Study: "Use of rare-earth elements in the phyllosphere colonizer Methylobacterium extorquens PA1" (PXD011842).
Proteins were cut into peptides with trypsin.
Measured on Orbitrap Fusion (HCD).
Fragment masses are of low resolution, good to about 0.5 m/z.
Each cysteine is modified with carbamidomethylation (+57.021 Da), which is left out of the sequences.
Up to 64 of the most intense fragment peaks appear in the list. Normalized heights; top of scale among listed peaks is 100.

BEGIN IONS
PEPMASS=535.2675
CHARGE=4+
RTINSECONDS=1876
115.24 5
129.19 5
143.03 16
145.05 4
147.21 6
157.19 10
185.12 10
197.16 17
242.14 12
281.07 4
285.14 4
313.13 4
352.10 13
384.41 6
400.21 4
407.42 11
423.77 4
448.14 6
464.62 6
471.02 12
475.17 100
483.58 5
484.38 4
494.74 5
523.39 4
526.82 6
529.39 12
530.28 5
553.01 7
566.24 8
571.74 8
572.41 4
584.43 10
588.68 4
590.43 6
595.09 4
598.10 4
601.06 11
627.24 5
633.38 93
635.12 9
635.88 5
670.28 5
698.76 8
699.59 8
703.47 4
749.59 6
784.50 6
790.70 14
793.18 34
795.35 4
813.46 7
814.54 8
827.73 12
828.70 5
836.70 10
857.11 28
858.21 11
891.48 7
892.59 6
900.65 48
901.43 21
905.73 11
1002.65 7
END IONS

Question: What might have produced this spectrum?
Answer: AAVPSGASTGAHEAVELRDGDK (very high)

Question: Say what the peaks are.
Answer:
- y1-H2O, 129.19
- b2, 143.03
- y1, 147.21
- b3, 242.14
- y6++, 352.10
- y5, 590.43
- y18+++, 601.06
- y19+++, 633.38
- y11++, 635.12
- y12++, 670.28
- y13++, 698.76
- y6, 703.47
- y14++, 749.59
- y15++, 793.18
- y7-H2O, 814.54
- y17++, 857.11
- y18++, 900.65
- y9, 1002.65

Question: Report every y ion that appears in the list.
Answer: y1, y5, y6, y9, y11, y12, y13, y14, y15, y17, y18 and y19.

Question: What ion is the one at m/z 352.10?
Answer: mz=352.10; ion=y6++; description=the last 6 residues (LRDGDK), charge 2+

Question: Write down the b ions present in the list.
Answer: b2 and b3.